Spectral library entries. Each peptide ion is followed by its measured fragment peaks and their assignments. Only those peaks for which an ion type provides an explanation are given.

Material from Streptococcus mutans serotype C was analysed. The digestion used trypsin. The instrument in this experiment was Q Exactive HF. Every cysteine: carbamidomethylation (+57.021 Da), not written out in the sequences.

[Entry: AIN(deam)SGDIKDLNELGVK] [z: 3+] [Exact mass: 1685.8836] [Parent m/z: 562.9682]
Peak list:
129.102	31 (y1-H2O)
130.086	11 (y1-NH3)
143.118	5 (LG-CO internal)
147.113	17 (y1)
157.133	100 (a2)
171.112	3 (LG internal)
175.071	5 (N(deam)S-CO internal)
185.055	1 (N(deam)S-H2O internal)
185.128	16 (b2)
201.123	5 (IN(deam)-CO internal)
203.066	7 (N(deam)S internal)
229.118	4 (IN(deam) internal)
242.076	4 (N(deam)SG-H2O internal)
242.186	3 (IK internal)
246.181	5 (y2)
260.086	8 (N(deam)SG internal)
300.155	4 (b3)
303.202	15 (y3)
343.161	1 (DLN internal)
375.113	23 (N(deam)SGD internal)
416.286	10 (y4)
472.204	1 (DLNE internal)
508.293	8 (y9++)
545.324	5 (y5)
564.834	7 (y10++)
622.349	1 (y11++)
650.857	5 (y12++)
659.374	8 (y6)
685.370	1 (y13-H2O++)
685.870	1 (y13-H2O++ 13C)
694.373	12 (y13++)
742.883	5 (y14-H2O++)
751.887	36 (y14++)
772.458	11 (y7)
808.427	3 (y15++)
869.472	4 (y8-H2O)
870.462	2 (y8-NH3)
887.481	34 (y8)
998.544	2 (y9-NH3)
1015.576	27 (y9)
1128.666	5 (y10)
$$$$
Probability correct: 99%